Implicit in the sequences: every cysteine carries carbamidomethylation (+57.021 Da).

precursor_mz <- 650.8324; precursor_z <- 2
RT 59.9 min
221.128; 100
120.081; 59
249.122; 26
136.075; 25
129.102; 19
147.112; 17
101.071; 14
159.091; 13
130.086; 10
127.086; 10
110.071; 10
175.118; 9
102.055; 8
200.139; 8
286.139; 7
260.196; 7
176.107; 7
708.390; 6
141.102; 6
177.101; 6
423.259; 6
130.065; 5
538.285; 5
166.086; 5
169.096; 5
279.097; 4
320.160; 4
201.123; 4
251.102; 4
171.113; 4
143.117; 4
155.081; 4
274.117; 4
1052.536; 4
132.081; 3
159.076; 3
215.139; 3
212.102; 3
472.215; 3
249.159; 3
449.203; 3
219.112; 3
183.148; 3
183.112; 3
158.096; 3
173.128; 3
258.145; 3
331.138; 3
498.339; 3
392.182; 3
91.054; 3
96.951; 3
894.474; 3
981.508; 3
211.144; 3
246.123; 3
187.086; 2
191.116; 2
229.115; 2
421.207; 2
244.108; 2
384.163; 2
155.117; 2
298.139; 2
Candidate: TFASWGIDYLK
ID confidence: near certain, 99%
Explained intensity: 71%; Backbone bonds with an ion: 8 of 10; Observed mass: 1299.650 Da; Order not shown by the fragments: T1-F2, G6-I7
Peak annotations: 120.081 (imm. F), 129.102 (y1-H2O), 130.086 (y1-NH3), 136.075 (imm. Y), 143.117 (int GI-CO), 147.112 (y1), 159.076 (int AS), 159.091 (imm. W), 171.113 (int GI), 191.116 (int FA-CO), 201.123 (int ID-CO), 219.112 (int FA), 221.128 (a2), 229.115 (int ID), 244.108 (int WG), 246.123 (int SW-CO), 249.122 (b2), 251.102 (int DY-CO), 260.196 (y2), 274.117 (int SW), 279.097 (int DY), 286.139 (int GID), 320.160 (b3), 331.138 (int SWG), 392.182 (int IDY), 423.259 (y3), 449.203 (int GIDY), 472.215 (int WGID), 538.285 (y4), 708.390 (y6), 894.474 (y7), 981.508 (y8), 1052.536 (y9)

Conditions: Proteins were subjected to digestion with trypsin. Frag. method: HCD.